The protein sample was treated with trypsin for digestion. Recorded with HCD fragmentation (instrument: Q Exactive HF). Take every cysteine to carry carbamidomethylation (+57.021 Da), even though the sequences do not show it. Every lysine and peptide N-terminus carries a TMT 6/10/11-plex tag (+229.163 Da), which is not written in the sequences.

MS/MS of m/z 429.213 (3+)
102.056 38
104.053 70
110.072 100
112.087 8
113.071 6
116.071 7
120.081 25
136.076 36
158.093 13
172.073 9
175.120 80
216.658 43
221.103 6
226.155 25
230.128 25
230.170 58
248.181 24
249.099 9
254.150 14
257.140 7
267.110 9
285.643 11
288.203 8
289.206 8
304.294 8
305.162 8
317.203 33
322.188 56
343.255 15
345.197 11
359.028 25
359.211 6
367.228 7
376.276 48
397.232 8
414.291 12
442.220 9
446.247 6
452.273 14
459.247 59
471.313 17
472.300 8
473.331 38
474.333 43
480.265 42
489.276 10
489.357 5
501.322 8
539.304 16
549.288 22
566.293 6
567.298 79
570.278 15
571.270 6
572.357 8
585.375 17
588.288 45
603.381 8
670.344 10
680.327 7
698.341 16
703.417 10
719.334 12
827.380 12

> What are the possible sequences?
SYSMEHFR
Reliability: 99%

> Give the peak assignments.
- 102.06: immonium E
- 104.05: immonium M
- 110.07: immonium H
- 112.09: immonium R-NH3
- 120.08: immonium F
- 136.08: immonium Y
- 158.09: y(1)-NH3
- 175.12: y(1)
- 230.13: y(3)^2+
- 230.17: tag ion
- 249.10: EH-H2O internal
- 267.11: EH internal
- 285.64: y(4)-H2O^2+
- 289.21: a(1)
- 305.16: y(2)-NH3
- 317.20: b(1)
- 322.19: y(2)
- 442.22: y(3)-NH3
- 452.27: a(2)
- 459.25: y(3)
- 480.27: b(2)
- 539.30: a(3)
- 549.29: b(3)-H2O
- 567.30: b(3)
- 570.28: y(4)-H2O
- 571.27: y(4)-NH3
- 588.29: y(4)
- 670.34: a(4)
- 680.33: b(4)-H2O
- 698.34: b(4)
- 719.33: y(5)
- 827.38: b(5)

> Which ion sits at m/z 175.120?
The peak at m/z 175.120 is the ion y(1), which here means the last residue (R), charge 1+.

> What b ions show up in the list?
b1, b2, b3, b4 and b5.

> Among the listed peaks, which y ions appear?
y1, y2, y3, y4 and y5.

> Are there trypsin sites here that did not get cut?
No missed sites.